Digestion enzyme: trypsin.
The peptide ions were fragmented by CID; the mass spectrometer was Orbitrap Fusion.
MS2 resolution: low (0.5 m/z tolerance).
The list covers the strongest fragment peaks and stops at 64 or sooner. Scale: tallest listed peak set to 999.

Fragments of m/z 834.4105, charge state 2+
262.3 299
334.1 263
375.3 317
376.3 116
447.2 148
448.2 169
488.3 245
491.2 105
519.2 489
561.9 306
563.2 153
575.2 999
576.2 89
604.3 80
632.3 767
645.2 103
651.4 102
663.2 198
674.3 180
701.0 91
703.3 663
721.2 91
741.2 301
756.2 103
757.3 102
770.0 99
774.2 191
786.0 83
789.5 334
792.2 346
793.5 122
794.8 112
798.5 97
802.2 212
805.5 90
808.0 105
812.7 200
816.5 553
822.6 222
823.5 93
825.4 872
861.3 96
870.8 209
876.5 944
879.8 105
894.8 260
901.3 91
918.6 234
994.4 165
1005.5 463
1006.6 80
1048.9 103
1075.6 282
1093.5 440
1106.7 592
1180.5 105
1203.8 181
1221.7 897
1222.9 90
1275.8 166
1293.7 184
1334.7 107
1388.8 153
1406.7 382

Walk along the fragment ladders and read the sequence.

A precursor at m/z 834.4105 with charge 2+ means a neutral mass of 1666.806 Da.

y-ion series, C-terminus onward, starting at 19.018 (water plus a proton):
y2 262.3: +243.3 = a gap that fits D + Q, or E + N, or G + W, or R + S (order open)
y3 375.3: +113.0 = L/I
y4 488.3: +113.0 = L/I
y5 575.2: +86.9 = S
y6 674.3: +99.1 = V
y7 789.5: +115.2 = D
y8 876.5: +87.0 = S
y9 1005.5: +129.0 = E
y10 1106.7: +101.2 = T
y11 1221.7: +115.0 = D
y12 1334.7: +113.0 = L/I
Beyond the last y ion, up to the whole peptide (MH+): 333.1 = a gap that fits F + W, or M(+15.99) + W (order open)

b series, reading in from the N-terminus, initial value a proton (1.007):
b ion 334.1: +333.1 = a gap that fits F + W, or M(+15.99) + W (order open)
b ion 447.2: +113.1 = L/I
b ion 663.2: +216.0 = a gap that fits D + T, or E + S (order open)
b ion 792.2: +129.0 = E
b ion 994.4: +202.2 = a gap that fits A + M, or D + S, or T + T (order open)
b ion 1093.5: +99.1 = V
b ion 1180.5: +87.0 = S
b ion 1293.7: +113.2 = L/I
b ion 1406.7: +113.0 = L/I
Gap between the last b ion and the whole peptide (MH+, less water): 243.1 = a gap that fits D + Q, or E + N, or G + W, or R + S (order open)

Result: {333.1}LDTESDVSLL{243.3}, incomplete where a mass is shown. Leu and Ile weigh the same, so both are written L.

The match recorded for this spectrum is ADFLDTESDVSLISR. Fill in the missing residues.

ADF weighs 333.132, for the gap of 333.1.
SR weighs 243.133, for the gap of 243.3.
Whole peptide: calculated 1666.805 Da, measured 1666.806.

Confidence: high, 99%
Explained peaks: y2 (262.3) | y3 (375.3) | y4 (488.3) | y5 (575.2) | y6 (674.3) | y7 (789.5) | y8 (876.5) | y9 (1005.5) | y10 (1106.7) | y11 (1221.7) | y12 (1334.7) | y13^2 (741.2) | b3 (334.1) | b4 (447.2) | b6 (663.2) | b7 (792.2) | b9 (994.4) | b10 (1093.5) | b11 (1180.5) | b12 (1293.7) | b13 (1406.7) | b6-H2O (645.2) | b8-H2O (861.3) | b10-H2O (1075.6) | b13-H2O (1388.8) | precursor-H2O^2 (825.4) | y3 isotope (376.3) | y5 isotope (576.2) | y9 isotope (1006.6) | y11 isotope (1222.9)